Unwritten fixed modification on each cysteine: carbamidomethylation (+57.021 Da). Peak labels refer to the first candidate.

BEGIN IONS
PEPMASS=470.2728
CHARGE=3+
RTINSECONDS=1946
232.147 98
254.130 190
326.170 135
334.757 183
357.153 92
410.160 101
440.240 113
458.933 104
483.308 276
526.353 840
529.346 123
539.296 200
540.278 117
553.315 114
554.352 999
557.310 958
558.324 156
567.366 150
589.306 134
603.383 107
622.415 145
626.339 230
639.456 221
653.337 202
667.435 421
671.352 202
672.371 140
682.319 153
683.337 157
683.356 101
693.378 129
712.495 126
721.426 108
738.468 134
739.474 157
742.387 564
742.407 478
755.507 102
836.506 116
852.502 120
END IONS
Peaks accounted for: b4 483.308, a5 526.353, y5-H2O 539.296, y5-NH3 540.278, b5 554.352, y5 557.310, y6-H2O 653.337, b6 667.435, y6 671.352, b7 738.468, y7 742.387, b8 852.502
Putative peptide: RVINALANPIDGR
Estimated confidence: 0.90
Alternative assignments: none in contention
Modified residues: none
Chemical formula: C60H105N21O18
Theoretical neutral mass: 1407.7946 Da
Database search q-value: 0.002
From protein: ATP synthase subunit alpha, chloroplastic (atpA, P56757)
Protein positions: 107-119
Measured neutral mass: 1407.797 Da
Cleavage: one end was not made by the enzyme
Order not fixed by the main ion series: R1-N4, P9-R13

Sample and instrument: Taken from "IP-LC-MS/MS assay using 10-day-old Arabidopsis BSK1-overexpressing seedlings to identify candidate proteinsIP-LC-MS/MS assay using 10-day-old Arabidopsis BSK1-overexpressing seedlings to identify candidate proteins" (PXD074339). Sample source (organism): Arabidopsis thaliana. Sample details: material: seedlings; time: 10 days; extract: anti-GFP immunoprecipitation. The proteins were cleaved with trypsin. Tandem mass spectra were obtained on timsTOF Pro by means of CID fragmentation.